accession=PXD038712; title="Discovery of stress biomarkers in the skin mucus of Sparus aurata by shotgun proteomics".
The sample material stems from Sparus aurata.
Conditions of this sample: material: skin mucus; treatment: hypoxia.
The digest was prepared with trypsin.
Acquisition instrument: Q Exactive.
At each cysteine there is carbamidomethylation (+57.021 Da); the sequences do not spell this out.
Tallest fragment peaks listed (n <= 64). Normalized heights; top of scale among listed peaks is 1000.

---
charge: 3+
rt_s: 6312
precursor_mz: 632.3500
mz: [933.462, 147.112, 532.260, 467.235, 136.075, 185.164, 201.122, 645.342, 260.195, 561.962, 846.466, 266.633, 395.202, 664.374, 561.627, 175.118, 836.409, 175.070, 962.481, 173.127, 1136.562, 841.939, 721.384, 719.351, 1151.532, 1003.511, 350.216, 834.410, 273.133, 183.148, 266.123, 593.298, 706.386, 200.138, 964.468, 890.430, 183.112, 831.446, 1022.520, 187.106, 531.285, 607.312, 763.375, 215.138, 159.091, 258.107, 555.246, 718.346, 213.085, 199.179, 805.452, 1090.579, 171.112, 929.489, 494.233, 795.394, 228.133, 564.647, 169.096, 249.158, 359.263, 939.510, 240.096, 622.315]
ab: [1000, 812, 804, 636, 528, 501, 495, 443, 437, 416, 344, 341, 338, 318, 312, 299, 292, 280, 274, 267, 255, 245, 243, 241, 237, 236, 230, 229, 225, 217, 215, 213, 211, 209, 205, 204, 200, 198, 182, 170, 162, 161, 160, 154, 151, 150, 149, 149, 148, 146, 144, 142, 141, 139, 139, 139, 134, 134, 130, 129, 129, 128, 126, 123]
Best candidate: IVHQEVVKMEEDVVLK 0.99
Modified residues: none
Elemental formula: C84H143N21O26S
Calculated mass: 1894.0234 Da
Precursor mass error: +2.5 ppm
Matched intensity: 27%
Bonds covered: 11 of 15
Taxon: Sparus aurata
Measured neutral mass: 1894.028 Da
Stretches of unproven order: I1-V2, Q4-E5, E10-D12
Explained peaks: 147.11 -> y1 | 260.20 -> y2 | 359.26 -> y3 | 831.45 -> y7 | 962.48 -> y8 | 1090.58 -> y9 | 841.94 -> y14²⁺ | 561.63 -> y14³⁺ | 350.22 -> b3 | 607.31 -> b5 | 706.39 -> b6 | 805.45 -> b7 | 719.35 -> b12²⁺ | 185.16 -> a2 | 494.23 -> int VHQE | 561.96 -> y14³⁺+i
Probably mixed in: DSPLRPEVAGNLLHYGR, 3+, precursor 632.00. Ions: 175.12 -> y1 | 395.20 -> y3 | 532.26 -> y4 | 645.34 -> y5 | 795.39 -> b7 | 929.49 -> y8 | 1022.52 -> b10 | 1136.56 -> b11